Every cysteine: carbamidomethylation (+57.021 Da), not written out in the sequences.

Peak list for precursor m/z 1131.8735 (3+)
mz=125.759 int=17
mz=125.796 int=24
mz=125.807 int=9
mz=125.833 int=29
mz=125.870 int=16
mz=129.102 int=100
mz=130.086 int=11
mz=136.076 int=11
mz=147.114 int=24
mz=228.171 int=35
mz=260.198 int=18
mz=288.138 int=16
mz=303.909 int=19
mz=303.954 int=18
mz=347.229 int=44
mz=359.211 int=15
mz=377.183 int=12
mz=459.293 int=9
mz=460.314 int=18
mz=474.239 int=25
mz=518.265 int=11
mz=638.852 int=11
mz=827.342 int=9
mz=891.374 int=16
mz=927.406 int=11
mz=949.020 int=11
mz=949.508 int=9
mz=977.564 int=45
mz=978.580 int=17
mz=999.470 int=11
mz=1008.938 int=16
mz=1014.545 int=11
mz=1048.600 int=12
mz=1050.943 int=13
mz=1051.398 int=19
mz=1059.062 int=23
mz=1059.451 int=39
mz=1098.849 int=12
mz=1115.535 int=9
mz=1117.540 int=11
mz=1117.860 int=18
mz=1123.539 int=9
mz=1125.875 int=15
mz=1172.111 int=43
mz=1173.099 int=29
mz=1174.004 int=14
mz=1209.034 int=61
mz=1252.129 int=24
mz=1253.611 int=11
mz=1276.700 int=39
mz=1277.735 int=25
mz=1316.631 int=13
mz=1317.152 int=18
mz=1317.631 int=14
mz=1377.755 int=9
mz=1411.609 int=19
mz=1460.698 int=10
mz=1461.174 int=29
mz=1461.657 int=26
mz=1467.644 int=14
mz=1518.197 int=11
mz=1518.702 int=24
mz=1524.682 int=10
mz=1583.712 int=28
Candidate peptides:
  VKMDCQECPEGYRVTYTPMAPGSYLISIK (99%)
Modified residues: only the fixed ones; Chemical formula: C148H233N37O46S4; Calculated monoisotopic mass: 3392.5913 Da; Precursor error: +2.2 ppm; Cleavages seen: 19 of 28; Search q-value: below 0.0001; Source protein: Filamin-A (Flna, Q8BTM8); Protein positions: 2472-2500; Neutral mass: 3392.599 Da; Order not shown by the fragments: C5-Q6, P9-E10, G11-Y12, V14-T15, P18-M19, P21-L25
Labelled peaks:
| m/z | ion |
|---|---|
| 147.114 | y_1 |
| 260.198 | y_2 |
| 347.229 | y_3 |
| 460.314 | y_4 |
| 977.564 | y_9 |
| 1048.600 | y_10 |
| 1276.700 | y_12 |
| 638.852 | y_12²⁺ |
| 1377.755 | y_13 |
| 949.020 | y_17²⁺ |
| 1059.062 | y_19²⁺ |
| 1172.111 | y_21²⁺ |
| 1252.129 | y_22²⁺ |
| 1316.631 | y_23²⁺ |
| 1460.698 | y_25²⁺ |
| 1518.197 | y_26²⁺ |
| 1583.712 | y_27²⁺ |
| 1098.849 | y_28³⁺ |
| 228.171 | b_2 |
| 359.211 | b_3 |
| 474.239 | b_4 |
| 891.374 | b_7 |
| 1051.398 | b_8 |
| 827.342 | b_13²⁺ |
| 927.406 | b_15²⁺ |
| 1008.938 | b_16²⁺ |
| 1059.451 | b_17²⁺ |
| 1209.034 | b_20²⁺ |
| 1467.644 | b_25²⁺ |
| 129.102 | y_1-H2O |
| 130.086 | y_1-NH3 |
| 1050.943 | b_17-NH3²⁺ |
| 1125.875 | p-H2O³⁺ |
| 518.265 | internal PGSYL |
| 136.076 | imm. Y |
| 1518.702 | y_26²⁺ iso1 |

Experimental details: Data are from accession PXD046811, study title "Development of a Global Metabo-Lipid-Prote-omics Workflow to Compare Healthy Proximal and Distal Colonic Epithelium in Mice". Sample organism: Mus musculus. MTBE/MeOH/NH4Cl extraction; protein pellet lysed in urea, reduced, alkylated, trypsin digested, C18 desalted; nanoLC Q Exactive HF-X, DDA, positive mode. Experimental condition: genotype: wild type; health: healthy. Proteolysis: trypsin. Fragmentation: HCD; instrument: Q Exactive HF-X.